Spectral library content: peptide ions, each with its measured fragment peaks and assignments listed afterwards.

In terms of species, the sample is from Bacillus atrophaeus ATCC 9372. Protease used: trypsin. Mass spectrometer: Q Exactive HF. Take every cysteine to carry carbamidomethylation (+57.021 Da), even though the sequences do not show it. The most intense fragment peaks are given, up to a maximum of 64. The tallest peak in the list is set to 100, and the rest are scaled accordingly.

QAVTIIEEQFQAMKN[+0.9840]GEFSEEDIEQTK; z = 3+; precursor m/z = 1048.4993
248.1598 17 y2
254.1498 11
272.1695 11
281.1599 23 b3-H2O
282.1440 26 b3-NH3
299.1708 82 b3
358.2089 12 y3-H2O
364.1965 17
365.1811 71
376.2182 20 y3
382.2100 32 b4-H2O
383.1924 65 b4-NH3
385.2540 16
396.2235 14
400.2178 18 b4
450.2700 17
468.2841 12
478.2662 48
495.2925 32 b5-H2O
496.2774 30 b5-NH3
498.3330 11
505.2597 33 y4
609.3672 14 b6-NH3
618.3444 45 y5
733.3626 20 y6
827.8736 20 y14++
862.4191 23 y7
991.4618 17 y8
1042.4996 68 precursor-H2O+++
1042.8201 72 precursor-NH3+++
1060.4999 11
1066.4823 19 y18++
1078.5001 28 y9
1079.4811 15
1121.9879 14 y19-NH3++
1130.5066 12 y19++
1142.5771 11 b10-NH3
1186.5161 15 y20-NH3++
1195.0302 31 y20++
1220.5571 17
1225.5500 26 y10
1259.5558 56 y21++
1307.5833 19 y22-NH3++
1308.0649 18
1316.0853 86 y22++
1340.6819 11 b12-H2O
1341.6589 13 b12-NH3
1355.6113 12
1372.6372 29 y23++
1373.6619 24
1411.6177 85 y12
1423.1763 67 y24++
1423.6539 72
1434.6757 15
1464.6802 11
1472.6847 24 y25++
1473.1781 50 y25++ isotope
1508.6534 16 y13-H2O
1526.6503 100 y13
1528.6178 27
1654.7427 23 y14
1785.7957 25 y15
1786.7506 17
1856.7927 17 y16
ID confidence: 99%